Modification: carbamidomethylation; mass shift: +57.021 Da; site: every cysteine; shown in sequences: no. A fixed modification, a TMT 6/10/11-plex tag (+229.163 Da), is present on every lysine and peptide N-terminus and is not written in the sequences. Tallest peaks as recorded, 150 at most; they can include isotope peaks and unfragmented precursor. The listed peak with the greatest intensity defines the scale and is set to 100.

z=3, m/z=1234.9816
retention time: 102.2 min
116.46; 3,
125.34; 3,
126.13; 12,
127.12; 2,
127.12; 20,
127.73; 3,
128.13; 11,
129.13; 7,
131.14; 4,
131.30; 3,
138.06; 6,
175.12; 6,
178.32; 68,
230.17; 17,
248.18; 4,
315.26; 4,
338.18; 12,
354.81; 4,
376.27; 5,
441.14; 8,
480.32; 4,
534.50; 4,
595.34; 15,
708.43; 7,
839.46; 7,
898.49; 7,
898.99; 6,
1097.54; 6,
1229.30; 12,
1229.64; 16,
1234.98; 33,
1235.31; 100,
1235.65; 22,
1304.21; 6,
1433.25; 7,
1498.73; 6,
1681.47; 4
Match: LHDLMHFNTLNNIDVIKEAMVESIEYR (fairly high, 90%)
PTMs: only the fixed ones
Bond coverage: 8 of 26
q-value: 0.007
Protein's organism: Homo sapiens
Labelled peaks:
  175.12 y1
  338.18 y2
  1097.54 y9
  898.49 y13++
  480.32 b2
  595.34 b3
  708.43 b4
  839.46 b5
  315.26 a1
  1229.30 precursor-NH3+++
  1234.98 precursor+++
  230.17 cleaved tag
  126.13 reporter
  127.12 reporter
  128.13 reporter
  129.13 reporter
  131.14 reporter
  898.99 y13++ isotope
  1229.64 precursor-NH3+++ isotope
  1235.31 precursor+++ isotope
  1235.65 precursor+++ 2nd isotope

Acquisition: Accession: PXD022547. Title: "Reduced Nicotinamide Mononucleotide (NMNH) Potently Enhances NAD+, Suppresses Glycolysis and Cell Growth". Species: Homo sapiens. The sample: material: cultured cells. Protease: trypsin. Spectra were recorded on Orbitrap Fusion Lumos using HCD fragmentation.